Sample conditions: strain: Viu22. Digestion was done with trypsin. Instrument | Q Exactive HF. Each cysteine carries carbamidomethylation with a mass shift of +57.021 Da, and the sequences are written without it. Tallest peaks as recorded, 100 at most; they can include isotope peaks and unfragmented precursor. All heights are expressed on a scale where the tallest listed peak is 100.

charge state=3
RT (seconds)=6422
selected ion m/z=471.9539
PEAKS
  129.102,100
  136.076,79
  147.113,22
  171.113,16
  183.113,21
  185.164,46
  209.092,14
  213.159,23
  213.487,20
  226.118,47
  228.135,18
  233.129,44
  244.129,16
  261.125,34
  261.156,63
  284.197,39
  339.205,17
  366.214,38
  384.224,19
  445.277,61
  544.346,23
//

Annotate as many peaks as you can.
y1-H2O 129.102 | Y immonium 136.076 | y1 147.113 | int. VA 171.113 | int. LV-CO 185.164 | int. LV 213.159 | b2 228.135 | int. PY-CO 233.129 | y2-NH3 244.129 | int. PY 261.125 | y2 261.156 | int. LVA 284.197 | b4-H2O 366.214 | b4 384.224 | y4 445.277 | y5 544.346

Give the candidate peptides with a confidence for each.
1) QVGVPYLLVALNK (99%)

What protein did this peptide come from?
Elongation factor Tu (tuf, A0A147F023, Microbacterium testaceum), residues 128 to 140; number of other genes with the same peptide: 1.

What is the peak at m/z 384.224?
The identity of the m/z 384.224 peak is b4: the first 4 residues (QVGV), charge 1+.

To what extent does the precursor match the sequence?
Referenced to the computed m/z of 471.9537, the error is +0.5 ppm.

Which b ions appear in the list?
b2 and b4.